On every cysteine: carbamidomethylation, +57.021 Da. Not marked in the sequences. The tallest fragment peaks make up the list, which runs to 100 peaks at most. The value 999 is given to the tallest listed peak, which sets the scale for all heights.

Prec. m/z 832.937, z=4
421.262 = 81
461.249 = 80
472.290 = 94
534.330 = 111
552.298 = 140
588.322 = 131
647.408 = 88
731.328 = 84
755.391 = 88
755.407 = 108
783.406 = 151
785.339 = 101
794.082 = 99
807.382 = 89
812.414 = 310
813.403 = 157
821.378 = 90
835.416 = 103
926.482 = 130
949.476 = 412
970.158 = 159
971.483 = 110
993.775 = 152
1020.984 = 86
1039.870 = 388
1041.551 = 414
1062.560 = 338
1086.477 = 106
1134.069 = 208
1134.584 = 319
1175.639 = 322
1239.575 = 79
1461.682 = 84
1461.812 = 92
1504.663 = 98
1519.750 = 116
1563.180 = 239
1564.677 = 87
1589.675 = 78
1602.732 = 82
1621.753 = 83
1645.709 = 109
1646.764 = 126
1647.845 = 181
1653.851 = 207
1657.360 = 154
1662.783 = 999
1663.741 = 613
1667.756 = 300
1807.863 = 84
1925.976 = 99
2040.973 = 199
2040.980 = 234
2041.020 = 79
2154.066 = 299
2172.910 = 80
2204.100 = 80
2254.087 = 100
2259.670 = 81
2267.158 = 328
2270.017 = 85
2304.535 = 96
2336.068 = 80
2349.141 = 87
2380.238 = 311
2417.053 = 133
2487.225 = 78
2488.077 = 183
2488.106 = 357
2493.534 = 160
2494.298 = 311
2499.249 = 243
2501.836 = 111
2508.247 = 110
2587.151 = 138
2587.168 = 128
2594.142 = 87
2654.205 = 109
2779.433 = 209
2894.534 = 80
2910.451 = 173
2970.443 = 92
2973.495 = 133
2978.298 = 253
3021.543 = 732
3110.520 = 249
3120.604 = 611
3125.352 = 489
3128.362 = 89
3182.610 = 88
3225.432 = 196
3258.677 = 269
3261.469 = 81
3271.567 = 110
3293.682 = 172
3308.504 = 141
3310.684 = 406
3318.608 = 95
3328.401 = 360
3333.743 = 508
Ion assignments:
421.262 b4
534.330 y5
552.298 b5
588.322 b10++
647.408 y6
794.082 y21+++
812.414 b7
926.482 y24+++
949.476 b8
970.158 y25+++
1020.984 y18++
1062.560 b9
1134.069 y20++
1175.639 b10
1807.863 y16-NH3
1925.976 y17
2040.980 y18
2154.066 y19
2267.158 y20
2380.238 y21
2499.249 y22-H2O
3021.543 y26
3120.604 y27
3182.610 b28
First choice: AHVIMPYHILLDTYREEEQGGTQIGTTKK 90%
Modifications: none
Formula: C147H234N40O46S
Theoretical neutral mass: 3327.6922 Da
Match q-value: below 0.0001
Protein's organism: Chryseobacterium nematophagum

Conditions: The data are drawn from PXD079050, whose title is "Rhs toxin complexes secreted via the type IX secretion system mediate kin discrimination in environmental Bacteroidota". The analysed material came from Chryseobacterium nematophagum. Sample conditions: material: culture supernatant (secreted proteins); time: overnight culture; extract: TCA precipitation. enzyme=trypsin. The instrument in this experiment was timsTOF HT.